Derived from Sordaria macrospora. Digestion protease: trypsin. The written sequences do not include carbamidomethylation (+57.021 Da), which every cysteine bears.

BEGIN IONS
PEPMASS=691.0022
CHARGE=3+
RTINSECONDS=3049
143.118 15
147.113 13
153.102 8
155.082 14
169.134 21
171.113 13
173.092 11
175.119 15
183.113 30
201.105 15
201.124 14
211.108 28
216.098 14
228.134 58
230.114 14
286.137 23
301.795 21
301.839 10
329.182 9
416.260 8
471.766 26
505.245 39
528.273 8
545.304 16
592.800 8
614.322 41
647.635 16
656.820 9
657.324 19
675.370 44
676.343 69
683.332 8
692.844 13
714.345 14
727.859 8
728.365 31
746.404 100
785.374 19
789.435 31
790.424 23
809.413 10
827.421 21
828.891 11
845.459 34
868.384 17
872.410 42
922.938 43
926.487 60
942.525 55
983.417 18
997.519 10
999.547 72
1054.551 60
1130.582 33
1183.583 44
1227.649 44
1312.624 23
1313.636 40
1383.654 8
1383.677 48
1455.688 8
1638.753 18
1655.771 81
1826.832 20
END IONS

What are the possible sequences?
LNTSSNAAEEGAHLMEQLR
Estimated confidence: secure

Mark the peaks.
y1 at 175.119, y3 at 416.260, y4 at 545.304, y5 at 676.343, y6 at 789.435, y7 at 926.487, y8 at 997.519, y9 at 1054.551, y10 at 1183.583, y11 at 1312.624, y11^2 at 656.820, y12 at 1383.677, y13^2 at 727.859, y15 at 1655.771, b2 at 228.134, b3 at 329.182, y4-NH3 at 528.273, y12-H2O^2 at 683.332, y15-NH3 at 1638.753, y17-NH3 at 1826.832, b2-NH3 at 211.108

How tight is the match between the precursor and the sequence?
Calculated m/z: 691.0006; error: +2.3 ppm.

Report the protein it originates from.
Mediator of RNA polymerase II transcription subunit 14 (SMACR_04607, A0A8S9A2J9), residues 541 to 559.